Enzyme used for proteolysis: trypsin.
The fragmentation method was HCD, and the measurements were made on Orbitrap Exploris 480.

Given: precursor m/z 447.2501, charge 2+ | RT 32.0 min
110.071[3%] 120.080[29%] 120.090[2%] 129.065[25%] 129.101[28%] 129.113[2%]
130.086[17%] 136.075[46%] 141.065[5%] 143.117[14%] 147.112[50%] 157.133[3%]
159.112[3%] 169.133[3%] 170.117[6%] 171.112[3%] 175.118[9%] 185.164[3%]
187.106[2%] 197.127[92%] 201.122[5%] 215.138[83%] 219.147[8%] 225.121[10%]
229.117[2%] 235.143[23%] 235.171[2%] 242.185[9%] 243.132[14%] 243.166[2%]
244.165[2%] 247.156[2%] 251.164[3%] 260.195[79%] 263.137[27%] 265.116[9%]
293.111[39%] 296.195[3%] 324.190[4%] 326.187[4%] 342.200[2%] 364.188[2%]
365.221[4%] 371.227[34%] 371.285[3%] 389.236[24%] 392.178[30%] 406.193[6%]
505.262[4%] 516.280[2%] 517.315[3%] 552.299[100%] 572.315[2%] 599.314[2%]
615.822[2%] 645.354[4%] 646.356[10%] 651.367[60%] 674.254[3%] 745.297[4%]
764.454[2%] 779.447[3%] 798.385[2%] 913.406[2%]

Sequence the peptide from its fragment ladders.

For the precursor at m/z 447.2501 in charge state 2+, the neutral mass is 892.486 Da.

Stepping through the y ions from the C-terminus, beginning from water plus a proton (19.018):
y1 147.112: +128.094 = K
y2 260.195: +113.083 = L/I
y3 389.236: +129.041 = E
y4 552.299: +163.063 = Y
y5 651.367: +99.068 = V
y6 764.454: +113.087 = L/I
Delta (MH+ - last y): 129.04 = E

With a proton (1.007) as the starting point, the b ladder from the N-terminus reads:
b2 243.132: +242.125 = a gap (could be E + L/I, or K + N, in either order)
b3 342.200: +99.068 = V
b4 505.262: +163.062 = Y
Remainder from the last b ion to MH+ minus water: 370.22 = a gap, not read here

matched_peptide = EIVYELK; calculated_mass = 892.491 Da. Telling L from I takes more than these masses.

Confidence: 0.99
Fragment assignments:
147.112 y1+
260.195 y2+
389.236 y3+
552.299 y4+
651.367 y5+
326.187 y5++
764.454 y6+
243.132 b2+
342.200 b3+
505.262 b4+
129.101 y1-H2O+
130.086 y1-NH3+
242.185 y2-H2O+
243.166 y2-NH3+
371.227 y3-H2O+
225.121 b2-H2O+
324.190 b3-H2O+
215.138 a2+
235.143 int VY-CO
263.137 int VY
265.116 int YE-CO
293.111 int YE
392.178 int VYE
406.193 int YEL
136.075 imm. Y